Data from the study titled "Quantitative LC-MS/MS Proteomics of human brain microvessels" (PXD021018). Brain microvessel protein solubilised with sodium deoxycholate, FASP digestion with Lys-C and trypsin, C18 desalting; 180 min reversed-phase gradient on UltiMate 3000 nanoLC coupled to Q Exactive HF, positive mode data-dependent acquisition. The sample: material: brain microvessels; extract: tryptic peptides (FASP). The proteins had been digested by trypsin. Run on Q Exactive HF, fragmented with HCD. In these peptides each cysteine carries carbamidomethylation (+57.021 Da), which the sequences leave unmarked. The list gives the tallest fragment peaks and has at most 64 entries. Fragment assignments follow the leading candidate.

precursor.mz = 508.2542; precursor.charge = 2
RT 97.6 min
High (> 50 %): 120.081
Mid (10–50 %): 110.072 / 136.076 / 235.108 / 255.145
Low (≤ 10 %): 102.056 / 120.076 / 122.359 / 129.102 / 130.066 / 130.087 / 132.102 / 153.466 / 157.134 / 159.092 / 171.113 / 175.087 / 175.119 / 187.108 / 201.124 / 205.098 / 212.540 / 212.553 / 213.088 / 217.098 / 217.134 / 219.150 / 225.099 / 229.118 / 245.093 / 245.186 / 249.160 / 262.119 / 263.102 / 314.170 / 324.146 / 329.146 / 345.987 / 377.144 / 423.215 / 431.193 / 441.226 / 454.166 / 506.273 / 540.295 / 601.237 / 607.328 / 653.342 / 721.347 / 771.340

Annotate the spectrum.
Imm-H at 110.072 | Imm-F at 120.081 | Imm-W at 159.092 | b(2)-NH3 at 245.093 | y(2) at 255.145 | b(2) at 262.119 | int DVV at 314.170 | int WH at 324.146 | int NDV at 329.146 | b(3) at 377.144 | y(3)-H2O at 423.215 | y(3) at 441.226 | y(4) at 540.295

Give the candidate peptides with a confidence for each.
FNDVVWHV
Estimated confidence: 98%